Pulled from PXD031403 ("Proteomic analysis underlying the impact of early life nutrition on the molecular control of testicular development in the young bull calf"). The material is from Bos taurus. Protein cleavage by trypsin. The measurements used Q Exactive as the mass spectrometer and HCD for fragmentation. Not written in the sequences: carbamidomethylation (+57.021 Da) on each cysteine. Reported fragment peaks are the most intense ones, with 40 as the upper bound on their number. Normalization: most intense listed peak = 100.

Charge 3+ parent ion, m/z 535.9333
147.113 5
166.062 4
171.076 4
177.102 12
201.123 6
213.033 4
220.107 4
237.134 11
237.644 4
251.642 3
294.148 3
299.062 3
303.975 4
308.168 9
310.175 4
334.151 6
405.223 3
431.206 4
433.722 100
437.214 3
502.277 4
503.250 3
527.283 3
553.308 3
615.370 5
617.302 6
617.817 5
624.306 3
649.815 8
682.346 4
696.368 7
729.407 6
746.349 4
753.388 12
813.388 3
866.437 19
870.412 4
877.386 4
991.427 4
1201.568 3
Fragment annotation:
y1 +K	147.113
y2 +M(ox)	294.148
y3 +H	431.206
y5 +SV	617.302
y6 +E	746.349
y7 +M	877.386
y8 +N	991.427
y10 +PI	1201.568
y11^2+ +P	649.815
b2 +VH	237.134
b3 +A	308.168
b4 +P	405.223
b5 +P	502.277
b5^2+	251.642
b7 +IN	729.407
y5-CH4SO	553.308
y6-CH4SO	682.346
y7-CH4SO	813.388
y11-CH4SO^2+	617.817
Proposed sequence: VHAPPINMESVHM(ox)K
Confidence: 99%
Not ruled out: none in contention
Modified residues: oxidation on M13; Matched intensity: 30%; Backbone bonds with an ion: 11 of 13; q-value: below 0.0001; Protein match: Coatomer subunit delta (ARCN1, P53619); Organism: Bos taurus; Order not fixed by the main ion series: V1-H2, S10-V11